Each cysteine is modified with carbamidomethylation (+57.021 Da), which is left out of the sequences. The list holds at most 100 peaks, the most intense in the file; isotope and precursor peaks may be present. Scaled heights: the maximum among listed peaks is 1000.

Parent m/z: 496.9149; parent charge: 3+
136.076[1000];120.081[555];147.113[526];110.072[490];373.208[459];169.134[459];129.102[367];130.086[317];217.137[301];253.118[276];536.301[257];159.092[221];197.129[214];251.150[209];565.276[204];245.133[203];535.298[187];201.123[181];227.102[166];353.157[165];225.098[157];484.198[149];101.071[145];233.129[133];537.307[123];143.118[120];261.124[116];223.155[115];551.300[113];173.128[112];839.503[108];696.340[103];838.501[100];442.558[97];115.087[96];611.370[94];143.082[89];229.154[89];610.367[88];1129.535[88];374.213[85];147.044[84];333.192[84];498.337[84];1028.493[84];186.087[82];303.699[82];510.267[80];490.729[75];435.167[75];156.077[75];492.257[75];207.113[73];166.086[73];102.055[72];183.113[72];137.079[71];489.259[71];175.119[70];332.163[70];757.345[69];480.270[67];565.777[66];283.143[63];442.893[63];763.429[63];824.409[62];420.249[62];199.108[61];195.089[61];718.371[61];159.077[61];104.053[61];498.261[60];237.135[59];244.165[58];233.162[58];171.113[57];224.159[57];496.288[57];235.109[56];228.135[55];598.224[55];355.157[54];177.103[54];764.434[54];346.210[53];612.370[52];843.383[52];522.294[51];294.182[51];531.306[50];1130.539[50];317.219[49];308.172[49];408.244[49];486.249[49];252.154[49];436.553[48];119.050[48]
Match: YPVTGFQWHPEK, probability 99%
Formula: C72H97N17O18 | Calculated monoisotopic mass: 1487.7197 Da
What each peak is: 101.071 (Q immonium), 102.055 (E immonium), 110.072 (H immonium), 120.081 (F immonium), 129.102 (y1-H2O+), 130.086 (y1-NH3+), 136.076 (Y immonium), 137.079 (Y immonium isotope), 147.113 (y1+), 159.092 (W immonium), 233.129 (a2+), 261.124 (b2+), 373.208 (y3+), 374.213 (y3+ isotope), 442.558 (y11+++), 442.893 (y11+++ isotope), 492.257 (y4-H2O+), 510.267 (y4+), 565.276 (y9++), 565.777 (y9++ isotope), 696.340 (y5+), 824.409 (y6+), 1028.493 (y8+), 1129.535 (y9+), 1130.539 (y9+ isotope)
Apparently also in the isolation window: HLGVAGLGGLGHVAVK (3+, m/z 495.63): 251.150 (b2+), 308.172 (b3+), 317.219 (y3+), 535.298 (b6+), 610.367 (y6+)

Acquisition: Derived from Arabidopsis thaliana. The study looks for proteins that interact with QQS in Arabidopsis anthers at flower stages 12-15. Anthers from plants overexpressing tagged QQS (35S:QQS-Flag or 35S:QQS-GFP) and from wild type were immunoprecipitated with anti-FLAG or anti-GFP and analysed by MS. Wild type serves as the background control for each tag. Peptides were produced with trypsin as the protease. The measurements used LTQ as the mass spectrometer and HCD for fragmentation.